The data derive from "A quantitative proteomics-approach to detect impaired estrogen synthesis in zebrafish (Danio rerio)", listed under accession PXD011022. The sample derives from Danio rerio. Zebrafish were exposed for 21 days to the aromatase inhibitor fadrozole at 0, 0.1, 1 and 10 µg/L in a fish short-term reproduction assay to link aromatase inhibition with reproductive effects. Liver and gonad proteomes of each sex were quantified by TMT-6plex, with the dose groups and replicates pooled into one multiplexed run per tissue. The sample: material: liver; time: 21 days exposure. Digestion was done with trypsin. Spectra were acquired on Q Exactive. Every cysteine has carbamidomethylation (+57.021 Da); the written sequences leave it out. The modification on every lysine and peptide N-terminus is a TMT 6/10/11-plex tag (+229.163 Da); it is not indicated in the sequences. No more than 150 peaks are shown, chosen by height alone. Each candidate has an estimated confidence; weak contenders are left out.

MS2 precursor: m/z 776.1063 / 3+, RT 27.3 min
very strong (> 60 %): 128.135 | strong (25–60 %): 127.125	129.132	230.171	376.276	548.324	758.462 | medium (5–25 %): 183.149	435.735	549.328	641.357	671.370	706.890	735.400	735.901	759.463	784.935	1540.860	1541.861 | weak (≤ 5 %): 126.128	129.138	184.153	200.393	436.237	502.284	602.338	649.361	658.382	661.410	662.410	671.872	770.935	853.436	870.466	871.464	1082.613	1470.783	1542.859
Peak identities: 376.276 y1, 548.324 y3, 661.410 y4, 758.462 y5, 502.284 b3, 658.382 b4, 870.466 b6, 435.735 b6^2, 1082.613 b8, 671.370 b11^2, 706.890 b12^2, 735.400 b13^2, 784.935 b14^2, 641.357 b4-17, 853.436 b6-17, 230.171 tag ion, 126.128 reporter, 127.125 reporter, 128.135 reporter, 129.132 reporter, 129.138 reporter, 436.237 b6^2+i, 549.328 y3+i, 662.410 y4+i, 671.872 b11^2+i, 735.901 b13^2+i, 759.463 y5+i, 871.464 b6+i
Assignment: GSQRPDVLTTGAGVPIGDK 99%
Molecular formula: C95[13C]8H174N26[15N]2O32 | Error: -3.8 ppm | Matched intensity: 86% | Bonds covered: 11 of 18 | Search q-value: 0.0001 | From protein: Catalase (cat, Q9PT92) | Residues: 20-38 | Species: Danio rerio | Precursor neutral mass: 2325.297 Da